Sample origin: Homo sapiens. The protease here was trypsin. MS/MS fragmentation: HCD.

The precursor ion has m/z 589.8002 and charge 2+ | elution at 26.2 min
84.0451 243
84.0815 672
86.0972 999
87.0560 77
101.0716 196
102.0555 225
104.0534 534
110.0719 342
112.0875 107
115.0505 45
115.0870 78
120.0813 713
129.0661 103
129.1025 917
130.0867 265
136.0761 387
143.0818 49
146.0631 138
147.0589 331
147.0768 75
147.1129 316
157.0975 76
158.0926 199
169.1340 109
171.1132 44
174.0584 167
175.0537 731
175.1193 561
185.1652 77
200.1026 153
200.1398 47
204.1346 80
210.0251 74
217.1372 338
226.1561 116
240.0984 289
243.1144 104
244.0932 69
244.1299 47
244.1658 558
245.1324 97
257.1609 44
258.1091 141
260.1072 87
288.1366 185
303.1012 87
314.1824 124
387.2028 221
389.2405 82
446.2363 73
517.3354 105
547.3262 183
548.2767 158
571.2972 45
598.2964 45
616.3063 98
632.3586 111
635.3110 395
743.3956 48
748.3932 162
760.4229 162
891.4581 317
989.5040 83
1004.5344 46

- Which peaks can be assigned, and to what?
  147.1129	y(1)+
389.2405	y(3)+
517.3354	y(4)+
632.3586	y(5)+
760.4229	y(6)+
891.4581	y(7)+
446.2363	y(7)++
1004.5344	y(8)+
175.0537	b(1)+
288.1366	b(2)+
129.1025	y(1)-H2O+
130.0867	y(1)-NH3+
743.3956	y(6)-NH3+
147.0589	a(1)+
84.0451	Imm-E-H2O
84.0815	Imm-K-NH3
86.0972	Imm-L/I
101.0716	Imm-Q
102.0555	Imm-E
104.0534	Imm-M

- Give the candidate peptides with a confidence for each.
    (+43.01)-MIMQDKLEK, probability 0.99

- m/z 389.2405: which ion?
  Identity of m/z 389.2405: y(3)+ - the last 3 residues (LEK), charge 1+.

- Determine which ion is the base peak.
  The ion Imm-L/I gives the peak at m/z 86.0972; it corresponds to the immonium ion of leucine or isoleucine.